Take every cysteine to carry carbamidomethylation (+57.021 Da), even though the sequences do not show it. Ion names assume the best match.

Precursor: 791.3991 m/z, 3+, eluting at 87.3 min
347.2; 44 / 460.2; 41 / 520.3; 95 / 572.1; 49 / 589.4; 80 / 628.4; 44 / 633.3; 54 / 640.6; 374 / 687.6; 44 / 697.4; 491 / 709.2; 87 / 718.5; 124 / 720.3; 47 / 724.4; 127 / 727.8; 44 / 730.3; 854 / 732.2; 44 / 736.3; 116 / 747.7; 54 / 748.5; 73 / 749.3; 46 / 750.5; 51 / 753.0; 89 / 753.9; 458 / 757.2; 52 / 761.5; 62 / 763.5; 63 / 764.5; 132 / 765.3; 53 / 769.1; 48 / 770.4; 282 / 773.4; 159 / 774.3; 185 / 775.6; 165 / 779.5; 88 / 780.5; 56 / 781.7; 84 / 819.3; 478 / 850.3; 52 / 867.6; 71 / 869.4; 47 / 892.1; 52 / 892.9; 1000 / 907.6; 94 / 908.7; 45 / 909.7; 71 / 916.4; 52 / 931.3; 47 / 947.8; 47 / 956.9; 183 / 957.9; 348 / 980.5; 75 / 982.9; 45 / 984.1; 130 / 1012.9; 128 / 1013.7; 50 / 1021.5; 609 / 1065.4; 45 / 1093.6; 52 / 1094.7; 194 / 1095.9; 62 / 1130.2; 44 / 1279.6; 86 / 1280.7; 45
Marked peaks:
y12	1279.6
y12^2+	640.6
y15^2+	819.3
y16^2+	892.9
y17^2+	956.9
y18^2+	1021.5
y19^2+	1094.7
y19^3+	730.3
y20^2+	1130.2
b4	460.2
b6	736.3
b7	867.6
b8	980.5
b9	1093.6
b13^2+	709.2
b14^2+	753.0
y6-17	764.5
y14^2+ or y20^3+	753.9
y12 M+1	1280.7
Potential peptides:
- LAM[Oxidation]QEFMILPVGASSFKEAMR	very strong, 99%
Modifications: oxidation on M3
Formula: C105H170N26O30S3
Error: +0.7 ppm
Explained intensity: 55%
Bond coverage: 11 of 20
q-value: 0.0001
Protein match: Beta-enolase (Eno3, P21550)
Position in protein: 163-183
Organism: Mus musculus
Precursor neutral mass: 2371.175 Da

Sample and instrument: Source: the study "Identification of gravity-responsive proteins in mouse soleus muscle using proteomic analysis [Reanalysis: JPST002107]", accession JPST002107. Taxon: Mus musculus. Sample conditions: strain: C57BL/6J; material: soleus muscle; treatment: hypergravity. Digestion enzyme: trypsin. Measurements were performed with LTQ Orbitrap Elite as the instrument. Fragment m/z values are accurate only to about 0.5.